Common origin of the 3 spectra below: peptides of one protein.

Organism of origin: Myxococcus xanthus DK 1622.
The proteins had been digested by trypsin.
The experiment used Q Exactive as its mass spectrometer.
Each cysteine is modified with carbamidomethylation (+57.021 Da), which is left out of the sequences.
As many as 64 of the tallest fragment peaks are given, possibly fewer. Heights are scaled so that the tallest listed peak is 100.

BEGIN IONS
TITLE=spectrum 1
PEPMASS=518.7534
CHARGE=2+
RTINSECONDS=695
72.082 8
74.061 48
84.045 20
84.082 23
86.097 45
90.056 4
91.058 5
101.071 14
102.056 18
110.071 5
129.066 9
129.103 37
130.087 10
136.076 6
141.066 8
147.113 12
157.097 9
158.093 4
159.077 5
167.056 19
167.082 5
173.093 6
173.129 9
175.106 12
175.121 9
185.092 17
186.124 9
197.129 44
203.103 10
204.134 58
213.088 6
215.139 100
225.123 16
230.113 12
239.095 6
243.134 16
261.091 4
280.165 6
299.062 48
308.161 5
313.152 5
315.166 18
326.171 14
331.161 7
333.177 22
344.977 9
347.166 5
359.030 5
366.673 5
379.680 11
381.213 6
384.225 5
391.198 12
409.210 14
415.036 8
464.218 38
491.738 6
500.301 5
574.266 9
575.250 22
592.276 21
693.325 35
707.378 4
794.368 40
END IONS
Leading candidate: ELTTQMEGK
Estimated probability: 99%
Annotation: y1 (147.113) | y2 (204.134) | y3 (333.177) | y4 (464.218) | y5 (592.276) | y6 (693.325) | y6++ (347.166) | y7 (794.368) | b2 (243.134) | y1-H2O (129.103) | y1-NH3 (130.087) | y2-H2O (186.124) | y3-H2O (315.166) | y5-H2O (574.266) | y5-NH3 (575.250) | b2-H2O (225.123) | b3-H2O (326.171) | a1 (102.056) | a2 (215.139) | TT-CO internal (175.106) | TT-H2O internal (185.092) | TT internal (203.103) | TQ internal (230.113) | ME internal (261.091) | TTQ-H2O internal (313.152) | TTQ internal (331.161) | imm. T (74.061) | imm. E-H2O (84.045) | imm. K-NH3 (84.082) | imm. L/I (86.097) | imm. Q (101.071)

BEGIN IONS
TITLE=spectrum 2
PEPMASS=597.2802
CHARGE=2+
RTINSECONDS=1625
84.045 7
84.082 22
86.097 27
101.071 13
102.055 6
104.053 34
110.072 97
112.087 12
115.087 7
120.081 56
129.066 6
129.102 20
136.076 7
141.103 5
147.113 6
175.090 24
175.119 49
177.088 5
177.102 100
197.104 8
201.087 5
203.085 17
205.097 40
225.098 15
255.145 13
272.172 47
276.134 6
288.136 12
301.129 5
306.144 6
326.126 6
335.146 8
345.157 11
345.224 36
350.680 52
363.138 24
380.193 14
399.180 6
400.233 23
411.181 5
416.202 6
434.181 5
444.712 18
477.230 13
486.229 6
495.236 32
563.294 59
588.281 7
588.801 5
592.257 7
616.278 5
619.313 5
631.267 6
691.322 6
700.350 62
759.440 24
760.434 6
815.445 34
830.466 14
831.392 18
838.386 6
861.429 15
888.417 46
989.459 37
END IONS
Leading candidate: GFTGMHYQPR
Estimated probability: 99%
Annotation: y1 (175.119) | y2 (272.172) | y3 (400.233) | y4 (563.294) | y5 (700.350) | y5++ (350.680) | y6 (831.392) | y6++ (416.202) | y7 (888.417) | y7++ (444.712) | y8 (989.459) | y8++ (495.236) | b2 (205.097) | b3 (306.144) | b6 (631.267) | y2-NH3 (255.145) | y8-H2O++ (486.229) | b3-H2O (288.136) | b4-H2O (345.157) | a2 (177.102) | parent-H2O++ (588.281) | HY internal (301.129) | GMH internal (326.126) | imm. Q-NH3 (84.045) | imm. Q (101.071) | imm. M (104.053) | imm. H (110.072) | imm. R-NH3 (112.087) | imm. F (120.081) | imm. Y (136.076)

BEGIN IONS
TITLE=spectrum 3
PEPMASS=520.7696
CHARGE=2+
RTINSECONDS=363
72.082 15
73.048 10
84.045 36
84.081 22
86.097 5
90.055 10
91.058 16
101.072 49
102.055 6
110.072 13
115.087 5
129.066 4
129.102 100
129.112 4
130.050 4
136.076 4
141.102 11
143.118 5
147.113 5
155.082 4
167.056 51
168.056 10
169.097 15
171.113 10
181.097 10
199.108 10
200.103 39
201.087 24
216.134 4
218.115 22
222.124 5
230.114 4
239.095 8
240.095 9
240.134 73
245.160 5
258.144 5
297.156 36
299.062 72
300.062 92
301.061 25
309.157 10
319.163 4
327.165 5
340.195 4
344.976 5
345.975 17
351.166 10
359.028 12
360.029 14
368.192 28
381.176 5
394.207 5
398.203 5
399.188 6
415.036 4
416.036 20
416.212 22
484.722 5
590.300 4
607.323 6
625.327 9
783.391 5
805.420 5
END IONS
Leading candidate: EKPAQAPTQA
Estimated probability: 90%
Annotation: y1 (90.055) | y2 (218.115) | y3 (319.163) | y4 (416.212) | y8 (783.391) | b2 (258.144) | b6 (625.327) | y2-H2O (200.103) | y2-NH3 (201.087) | y4-H2O (398.203) | y4-NH3 (399.188) | b2-H2O (240.134) | b6-H2O (607.323) | b8-H2O (805.420) | a1 (102.055) | imm. E-H2O (84.045) | imm. K-NH3 (84.081) | imm. Q (101.072)

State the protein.
Lipoprotein signal peptidase (lspA, Q1DFD0).

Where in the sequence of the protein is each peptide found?
ELTTQMEGK (29-37), GFTGMHYQPR (55-64), EKPAQAPTQA (193-202).

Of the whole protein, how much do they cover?
They cover 29 of 202 residues (14%).